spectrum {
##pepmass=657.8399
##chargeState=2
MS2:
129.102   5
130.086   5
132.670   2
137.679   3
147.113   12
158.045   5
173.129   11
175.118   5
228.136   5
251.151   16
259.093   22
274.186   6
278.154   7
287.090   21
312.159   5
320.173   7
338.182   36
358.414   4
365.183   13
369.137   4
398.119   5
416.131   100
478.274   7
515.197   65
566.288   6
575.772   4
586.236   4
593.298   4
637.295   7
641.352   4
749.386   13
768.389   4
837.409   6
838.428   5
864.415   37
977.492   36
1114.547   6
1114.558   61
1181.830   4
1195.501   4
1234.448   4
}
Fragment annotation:
- y1, 147.113
- y2, 278.154
- y3, 365.183
- y4, 478.274
- y5, 593.298
- y7, 749.386
- y8, 864.415
- y9, 977.492
- y10, 1114.558
- b3, 338.182
- b5, 566.288
- b6++, 312.159
- b8, 837.409
- y1-H2O, 129.102
- y1-NH3, 130.086
- b3-H2O, 320.173
- b11-H2O++, 575.772
- a2, 173.129
- internal LH, 251.151
Shortlist:
* SLHLDGVDLSMK, probability 0.99
Modified residues: none; Share of listed intensity explained: 50%; Protein match: Maternal protein tudor-like isoform X1 (LOC113498000, A0A7E5VZE7); Protein's organism: Trichoplusia ni

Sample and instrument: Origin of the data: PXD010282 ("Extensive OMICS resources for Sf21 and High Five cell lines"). Organisms in this study: Spodoptera frugiperda and Trichoplusia ni. Sample conditions: strain: High Five; material: cells; extract: tryptic peptides, high pH reversed-phase prefractionated; method: MaxQuant Andromeda peak list, HCD FTMS. Digestion protease: trypsin. Multiply charged fragments may be listed at their singly charged m/z, since the data were charge-deconvoluted.